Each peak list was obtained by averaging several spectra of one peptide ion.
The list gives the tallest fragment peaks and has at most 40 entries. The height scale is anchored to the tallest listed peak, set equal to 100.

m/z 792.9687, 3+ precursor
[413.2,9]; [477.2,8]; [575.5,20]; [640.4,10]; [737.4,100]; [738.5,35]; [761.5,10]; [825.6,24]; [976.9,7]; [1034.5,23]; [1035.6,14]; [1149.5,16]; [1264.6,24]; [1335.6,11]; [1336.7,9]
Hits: {"DEYC[+57.0215]C[+57.0215]VGSAAN[+0.9840]DC[+57.0215]HPTNYSR": 0.85}
Molecular formula: C94H137N29O38S3
Theoretical neutral mass: 2375.8841 Da
Bonds covered: 7 of 19
Protein: Zeamatin (Zlp, P33679)
Residues whose order the peaks leave open: D1-C5, V6-A9, C13-H14, T16-R20
Ion assignments:
[413.2,9] n/a; [477.2,8] b8-H2O^2+; [575.5,20] y9^2+; [640.4,10] y5; [737.4,100] y6; [738.5,35] y6 M+1; [761.5,10] n/a; [825.6,24] y15^2+; [976.9,7] n/a; [1034.5,23] y8; [1035.6,14] y8 M+1; [1149.5,16] y9; [1264.6,24] y10; [1335.6,11] y11; [1336.7,9] y11 M+1

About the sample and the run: Sample: Zea mays. The method of fragmentation was HCD. Expect fragment mass errors of up to 0.5 m/z.